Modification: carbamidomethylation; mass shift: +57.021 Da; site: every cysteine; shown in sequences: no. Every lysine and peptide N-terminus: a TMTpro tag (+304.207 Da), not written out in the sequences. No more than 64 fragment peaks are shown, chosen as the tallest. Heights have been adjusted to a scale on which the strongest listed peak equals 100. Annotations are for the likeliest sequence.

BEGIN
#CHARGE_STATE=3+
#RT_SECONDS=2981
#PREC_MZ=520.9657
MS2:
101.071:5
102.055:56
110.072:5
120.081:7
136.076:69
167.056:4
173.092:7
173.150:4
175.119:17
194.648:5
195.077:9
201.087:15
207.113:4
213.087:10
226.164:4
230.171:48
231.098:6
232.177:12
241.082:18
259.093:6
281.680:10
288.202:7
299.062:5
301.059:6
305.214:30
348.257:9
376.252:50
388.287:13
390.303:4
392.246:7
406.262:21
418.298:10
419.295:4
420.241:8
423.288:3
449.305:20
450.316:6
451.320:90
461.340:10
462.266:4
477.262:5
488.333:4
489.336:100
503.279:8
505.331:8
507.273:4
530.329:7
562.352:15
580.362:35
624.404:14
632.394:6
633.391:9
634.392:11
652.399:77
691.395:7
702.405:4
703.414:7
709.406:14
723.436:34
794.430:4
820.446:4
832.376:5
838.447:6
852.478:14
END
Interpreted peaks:
ion	m/z
b2	489.336
y1	451.320
b3	652.399
Imm-Y	136.076
Imm-E	102.055
b1	376.252
y2	580.362
b4	723.436
cleaved tag	305.214
EE-H2O internal	241.082
AE internal	201.087
y2-H2O	562.352
a3	624.404
b5	852.478
y3	709.406
b3-H2O	634.392
a2	461.340
y2-H2O++	281.680
a1	348.257
AE-CO internal	173.092
y3-H2O	691.395
EE internal	259.093
EE-CO internal	231.098
y4	838.447
y1++	226.164
Candidate sequences:
  ALYAEEEK [99%]
PTMs: only the fixed ones | Molecular formula: C58[13C]14H115N11[15N]4O22 | Monoisotopic mass: 1559.8692 Da | Precursor error: +3.9 ppm | Intensity explained: 69% | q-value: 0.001 | Observed mass: 1559.875 Da | Order taken from the database: none

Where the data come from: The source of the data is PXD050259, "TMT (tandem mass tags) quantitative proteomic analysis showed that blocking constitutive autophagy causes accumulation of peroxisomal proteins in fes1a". Source organism: Arabidopsis thaliana. Conditions of this sample: material: seedlings; medium: MS solid medium. For digestion, trypsin was used. Instrument and fragmentation method: Q Exactive HF, HCD.